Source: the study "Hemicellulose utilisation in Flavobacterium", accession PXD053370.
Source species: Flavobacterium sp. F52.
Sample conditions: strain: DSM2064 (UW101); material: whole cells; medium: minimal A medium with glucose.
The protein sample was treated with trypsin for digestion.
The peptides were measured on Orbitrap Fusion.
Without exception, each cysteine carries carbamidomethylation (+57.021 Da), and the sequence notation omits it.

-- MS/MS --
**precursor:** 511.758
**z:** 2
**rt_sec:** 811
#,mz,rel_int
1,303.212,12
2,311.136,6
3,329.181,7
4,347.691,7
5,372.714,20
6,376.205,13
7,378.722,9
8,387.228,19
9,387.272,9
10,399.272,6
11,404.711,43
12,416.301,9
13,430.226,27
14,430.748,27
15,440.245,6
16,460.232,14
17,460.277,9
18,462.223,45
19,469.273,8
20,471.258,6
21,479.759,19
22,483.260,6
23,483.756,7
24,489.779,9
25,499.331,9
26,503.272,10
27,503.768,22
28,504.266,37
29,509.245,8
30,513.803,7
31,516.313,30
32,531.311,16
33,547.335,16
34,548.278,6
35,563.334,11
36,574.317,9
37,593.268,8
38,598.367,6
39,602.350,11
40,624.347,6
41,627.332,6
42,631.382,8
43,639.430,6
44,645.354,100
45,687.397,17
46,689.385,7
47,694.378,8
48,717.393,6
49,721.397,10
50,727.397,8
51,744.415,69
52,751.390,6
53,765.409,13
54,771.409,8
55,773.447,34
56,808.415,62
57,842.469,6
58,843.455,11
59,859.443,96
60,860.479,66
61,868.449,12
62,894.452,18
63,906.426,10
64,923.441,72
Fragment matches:
- 303.21: y2
- 311.14: b4-H2O
- 347.69: y5++
- 372.71: y7-CH4SO++
- 376.21: y6++
- 399.27: y3-NH3
- 404.71: y7++
- 416.30: y3
- 430.23: y8-CH4SO++
- 462.22: y8++
- 479.76: p-CH4SO++
- 547.34: y4
- 687.40: y6-CH4SO
- 694.38: y5
- 744.42: y7-CH4SO
- 751.39: y6
- 808.42: y7
- 859.44: y8-CH4SO
- 906.43: y8-NH3
- 923.44: y8
Candidate peptides:
* VDGGM(ox)MLKR 0.65
* VDGGMM(ox)LKR 0.30
The doubt is over which residue is modified.